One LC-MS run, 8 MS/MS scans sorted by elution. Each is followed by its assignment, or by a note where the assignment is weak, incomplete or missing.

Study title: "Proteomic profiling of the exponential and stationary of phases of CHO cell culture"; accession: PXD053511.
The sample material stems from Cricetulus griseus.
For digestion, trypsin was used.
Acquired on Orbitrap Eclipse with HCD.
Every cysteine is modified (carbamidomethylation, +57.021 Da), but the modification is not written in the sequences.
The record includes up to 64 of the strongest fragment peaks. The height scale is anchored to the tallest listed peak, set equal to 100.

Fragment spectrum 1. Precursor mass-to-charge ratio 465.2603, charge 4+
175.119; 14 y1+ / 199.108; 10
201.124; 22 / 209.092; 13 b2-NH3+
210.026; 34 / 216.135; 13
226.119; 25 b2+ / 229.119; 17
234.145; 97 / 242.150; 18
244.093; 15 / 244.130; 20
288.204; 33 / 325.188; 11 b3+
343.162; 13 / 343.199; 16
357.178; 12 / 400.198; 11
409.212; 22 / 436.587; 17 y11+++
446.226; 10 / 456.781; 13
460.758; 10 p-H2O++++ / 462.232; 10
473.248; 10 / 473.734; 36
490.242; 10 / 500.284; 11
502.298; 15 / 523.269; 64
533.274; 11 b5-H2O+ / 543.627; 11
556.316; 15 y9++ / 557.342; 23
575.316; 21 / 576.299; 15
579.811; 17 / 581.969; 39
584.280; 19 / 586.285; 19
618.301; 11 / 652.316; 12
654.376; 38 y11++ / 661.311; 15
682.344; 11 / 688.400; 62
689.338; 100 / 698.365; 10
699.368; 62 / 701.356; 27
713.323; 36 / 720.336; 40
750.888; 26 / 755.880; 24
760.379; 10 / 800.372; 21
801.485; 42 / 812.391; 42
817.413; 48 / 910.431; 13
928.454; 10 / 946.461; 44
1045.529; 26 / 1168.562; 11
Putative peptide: QPVPEPVEKPLREPSR (tentative)
Measured neutral mass: 1857.012 Da
Another precursor seems to contribute: IDKVNEIVETNRPDSK (4+), giving b2+ 229.119, y2+ 234.145, y4+ 446.226, b6+ 699.368, y7+ 817.413, y8+ 946.461, y9+ 1045.529

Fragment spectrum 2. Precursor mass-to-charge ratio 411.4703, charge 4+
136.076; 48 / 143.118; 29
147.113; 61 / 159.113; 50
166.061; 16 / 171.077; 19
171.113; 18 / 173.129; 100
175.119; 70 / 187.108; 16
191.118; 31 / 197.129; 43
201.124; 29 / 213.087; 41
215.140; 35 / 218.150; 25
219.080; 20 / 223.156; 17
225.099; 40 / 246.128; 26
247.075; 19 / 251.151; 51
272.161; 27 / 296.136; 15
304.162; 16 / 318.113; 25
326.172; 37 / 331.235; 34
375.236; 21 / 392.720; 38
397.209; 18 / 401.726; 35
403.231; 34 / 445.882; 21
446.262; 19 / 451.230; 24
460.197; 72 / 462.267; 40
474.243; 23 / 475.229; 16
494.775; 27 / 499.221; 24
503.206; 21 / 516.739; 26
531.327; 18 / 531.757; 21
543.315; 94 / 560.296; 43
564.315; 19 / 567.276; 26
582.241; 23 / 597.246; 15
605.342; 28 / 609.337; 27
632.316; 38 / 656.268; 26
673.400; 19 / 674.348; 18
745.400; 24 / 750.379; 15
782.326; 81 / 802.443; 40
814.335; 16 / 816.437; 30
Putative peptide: not identified
Measured neutral mass: 1641.852 Da

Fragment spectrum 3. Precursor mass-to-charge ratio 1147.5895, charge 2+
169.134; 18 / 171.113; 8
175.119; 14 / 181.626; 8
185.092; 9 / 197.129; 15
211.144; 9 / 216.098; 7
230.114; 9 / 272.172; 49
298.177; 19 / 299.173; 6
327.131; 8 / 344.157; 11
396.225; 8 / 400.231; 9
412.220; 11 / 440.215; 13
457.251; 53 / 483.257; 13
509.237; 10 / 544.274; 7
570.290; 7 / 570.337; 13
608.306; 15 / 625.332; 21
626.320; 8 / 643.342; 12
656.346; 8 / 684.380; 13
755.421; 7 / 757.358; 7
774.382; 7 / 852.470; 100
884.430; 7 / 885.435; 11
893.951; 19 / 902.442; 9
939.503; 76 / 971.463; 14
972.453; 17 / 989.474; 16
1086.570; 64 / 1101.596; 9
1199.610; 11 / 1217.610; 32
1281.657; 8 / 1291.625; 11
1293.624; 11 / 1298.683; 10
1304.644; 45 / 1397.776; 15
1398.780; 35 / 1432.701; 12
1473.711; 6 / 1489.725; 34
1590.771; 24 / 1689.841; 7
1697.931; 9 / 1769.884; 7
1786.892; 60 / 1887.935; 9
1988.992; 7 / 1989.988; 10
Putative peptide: no confident match
Measured neutral mass: 2293.164 Da
Part of the spectrum fits: QTNISVMQSPLVGVTTPVTGQSMFSPANIGQPR (3+), giving y1+ 175.119, b2+ 230.114, y2+ 272.172, b3+ 344.157, y3+ 400.231, y4+ 457.251, b5+ 544.274, y5+ 570.337, b6+ 643.342, y6+ 684.380, y7+ 755.421, b7+ 774.382, y8+ 852.470, b8+ 902.442, y9+ 939.503, b9+ 989.474, y10+ 1086.570, b11+ 1199.610, y11+ 1217.610, b12+ 1298.683, y12+ 1304.644, y13+ 1432.701, y14+ 1489.725, y15+ 1590.771, y16+ 1689.841, y17+ 1786.892, y18+ 1887.935, y19+ 1988.992

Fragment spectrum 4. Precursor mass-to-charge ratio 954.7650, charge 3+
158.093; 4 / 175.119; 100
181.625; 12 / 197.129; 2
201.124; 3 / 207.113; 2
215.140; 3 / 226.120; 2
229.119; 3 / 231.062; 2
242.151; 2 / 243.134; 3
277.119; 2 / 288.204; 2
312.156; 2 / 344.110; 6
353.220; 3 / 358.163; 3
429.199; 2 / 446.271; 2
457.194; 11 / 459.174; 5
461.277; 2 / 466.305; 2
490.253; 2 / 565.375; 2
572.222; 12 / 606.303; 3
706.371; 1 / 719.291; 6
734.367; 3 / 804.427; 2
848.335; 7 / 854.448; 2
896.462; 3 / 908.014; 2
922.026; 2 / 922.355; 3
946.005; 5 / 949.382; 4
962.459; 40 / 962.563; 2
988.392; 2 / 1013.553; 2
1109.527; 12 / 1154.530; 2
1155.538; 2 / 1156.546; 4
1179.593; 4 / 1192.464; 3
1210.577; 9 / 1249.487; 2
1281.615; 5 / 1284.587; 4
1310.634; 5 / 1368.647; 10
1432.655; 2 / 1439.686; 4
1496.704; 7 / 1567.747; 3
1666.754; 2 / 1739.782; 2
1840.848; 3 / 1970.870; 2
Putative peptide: no confident match
Measured neutral mass: 2861.273 Da

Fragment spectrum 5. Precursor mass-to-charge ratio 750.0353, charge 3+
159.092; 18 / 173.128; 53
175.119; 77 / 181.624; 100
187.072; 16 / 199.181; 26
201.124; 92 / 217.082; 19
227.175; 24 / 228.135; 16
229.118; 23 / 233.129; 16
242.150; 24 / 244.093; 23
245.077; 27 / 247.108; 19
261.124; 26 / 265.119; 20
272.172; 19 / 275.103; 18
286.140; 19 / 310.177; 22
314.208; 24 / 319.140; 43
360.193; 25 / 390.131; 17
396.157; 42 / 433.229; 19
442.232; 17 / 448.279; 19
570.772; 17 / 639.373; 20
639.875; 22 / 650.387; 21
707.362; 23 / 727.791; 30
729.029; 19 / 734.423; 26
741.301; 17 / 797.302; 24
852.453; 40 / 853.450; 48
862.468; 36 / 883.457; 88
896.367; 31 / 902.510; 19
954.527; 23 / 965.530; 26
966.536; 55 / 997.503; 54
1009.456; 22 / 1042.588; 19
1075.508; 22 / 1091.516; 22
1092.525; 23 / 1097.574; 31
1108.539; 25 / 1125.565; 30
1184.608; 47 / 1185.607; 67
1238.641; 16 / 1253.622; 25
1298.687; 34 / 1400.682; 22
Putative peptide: no reliable match
Measured neutral mass: 2247.084 Da

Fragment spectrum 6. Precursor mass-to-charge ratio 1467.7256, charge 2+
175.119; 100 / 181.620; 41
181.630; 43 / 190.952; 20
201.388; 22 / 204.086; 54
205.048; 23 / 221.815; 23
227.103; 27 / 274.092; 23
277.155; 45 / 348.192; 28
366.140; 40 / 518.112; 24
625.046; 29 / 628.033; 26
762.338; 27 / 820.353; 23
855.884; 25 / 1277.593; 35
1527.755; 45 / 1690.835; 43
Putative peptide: unassigned
Measured neutral mass: 2933.437 Da

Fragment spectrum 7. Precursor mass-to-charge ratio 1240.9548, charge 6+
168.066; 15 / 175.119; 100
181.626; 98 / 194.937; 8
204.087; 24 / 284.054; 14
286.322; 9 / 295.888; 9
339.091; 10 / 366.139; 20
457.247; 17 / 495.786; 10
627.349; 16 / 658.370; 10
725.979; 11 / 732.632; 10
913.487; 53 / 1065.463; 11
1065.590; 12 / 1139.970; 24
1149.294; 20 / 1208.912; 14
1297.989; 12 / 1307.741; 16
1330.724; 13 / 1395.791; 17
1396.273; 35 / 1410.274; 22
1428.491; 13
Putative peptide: unassigned
Measured neutral mass: 7439.685 Da

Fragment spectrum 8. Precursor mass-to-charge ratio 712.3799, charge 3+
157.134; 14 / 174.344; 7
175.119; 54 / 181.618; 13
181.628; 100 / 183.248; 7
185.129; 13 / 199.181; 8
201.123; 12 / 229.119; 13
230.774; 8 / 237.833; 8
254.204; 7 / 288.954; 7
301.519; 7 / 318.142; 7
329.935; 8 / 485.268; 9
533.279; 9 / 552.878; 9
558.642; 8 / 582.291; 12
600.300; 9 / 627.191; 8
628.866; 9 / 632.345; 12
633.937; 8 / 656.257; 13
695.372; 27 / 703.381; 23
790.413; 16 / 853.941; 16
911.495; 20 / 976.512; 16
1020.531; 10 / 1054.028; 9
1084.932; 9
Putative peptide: no confident match
Measured neutral mass: 2134.118 Da